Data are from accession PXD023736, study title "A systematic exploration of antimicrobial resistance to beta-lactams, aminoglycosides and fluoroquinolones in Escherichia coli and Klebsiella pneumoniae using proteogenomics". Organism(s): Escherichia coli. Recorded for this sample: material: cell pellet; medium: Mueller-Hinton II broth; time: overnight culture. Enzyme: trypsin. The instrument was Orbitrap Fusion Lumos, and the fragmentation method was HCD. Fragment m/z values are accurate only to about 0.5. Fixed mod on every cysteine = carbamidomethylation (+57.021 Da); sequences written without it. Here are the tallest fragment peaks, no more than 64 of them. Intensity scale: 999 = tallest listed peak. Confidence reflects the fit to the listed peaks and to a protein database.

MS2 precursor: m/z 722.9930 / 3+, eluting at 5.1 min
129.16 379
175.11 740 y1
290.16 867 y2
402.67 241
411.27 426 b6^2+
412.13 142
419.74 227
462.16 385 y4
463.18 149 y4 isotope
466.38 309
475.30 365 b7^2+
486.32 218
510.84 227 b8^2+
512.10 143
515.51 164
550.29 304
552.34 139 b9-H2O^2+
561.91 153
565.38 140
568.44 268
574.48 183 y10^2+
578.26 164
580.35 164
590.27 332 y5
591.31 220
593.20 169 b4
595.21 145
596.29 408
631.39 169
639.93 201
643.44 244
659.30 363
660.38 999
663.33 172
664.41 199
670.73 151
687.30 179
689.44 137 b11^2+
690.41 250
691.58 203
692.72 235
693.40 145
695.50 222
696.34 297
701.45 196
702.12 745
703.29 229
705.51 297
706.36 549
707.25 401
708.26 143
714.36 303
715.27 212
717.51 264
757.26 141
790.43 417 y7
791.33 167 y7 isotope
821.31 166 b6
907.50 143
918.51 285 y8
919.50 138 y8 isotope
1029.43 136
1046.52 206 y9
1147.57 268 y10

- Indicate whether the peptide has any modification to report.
  Yes, the following: oxidation on M1.

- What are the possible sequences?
  1. M[+15.9949]RECNNQATQQSLKGDDR | 0.99